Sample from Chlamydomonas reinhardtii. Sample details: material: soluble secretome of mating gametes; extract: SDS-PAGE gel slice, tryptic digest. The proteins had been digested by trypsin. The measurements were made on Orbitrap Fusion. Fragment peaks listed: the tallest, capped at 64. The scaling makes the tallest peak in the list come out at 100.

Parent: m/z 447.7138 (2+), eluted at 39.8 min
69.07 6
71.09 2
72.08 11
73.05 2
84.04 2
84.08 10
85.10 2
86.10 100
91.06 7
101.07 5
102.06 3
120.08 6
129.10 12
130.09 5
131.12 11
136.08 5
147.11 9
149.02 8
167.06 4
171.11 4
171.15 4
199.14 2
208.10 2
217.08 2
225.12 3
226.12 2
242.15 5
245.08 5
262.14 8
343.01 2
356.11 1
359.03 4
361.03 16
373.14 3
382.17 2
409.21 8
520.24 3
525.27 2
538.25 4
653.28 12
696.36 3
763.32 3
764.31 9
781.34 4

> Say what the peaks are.
147.11 → y(1)
262.14 → y(2)
409.21 → y(3)
538.25 → y(4)
653.28 → y(5)
781.34 → y(6)
242.15 → b(2)
129.10 → y(1)-H2O
130.09 → y(1)-NH3
520.24 → y(4)-H2O
763.32 → y(6)-H2O
764.31 → y(6)-NH3
382.17 → y(6)-H2O++
225.12 → b(2)-NH3
217.08 → internal DE-CO
245.08 → internal DE
373.14 → internal QDE
84.04 → E-H2O immonium
84.08 → K-NH3 immonium
86.10 → L/I immonium
101.07 → Q immonium
102.06 → E immonium
120.08 → F immonium

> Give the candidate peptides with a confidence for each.
1. IQDEFDK, probability 99%

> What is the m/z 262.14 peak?
m/z 262.14 is identified as y(2), representing the last 2 residues (DK), charge 1+.

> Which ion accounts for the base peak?
Ion L/I immonium is the peak at m/z 86.10: the immonium ion of leucine or isoleucine.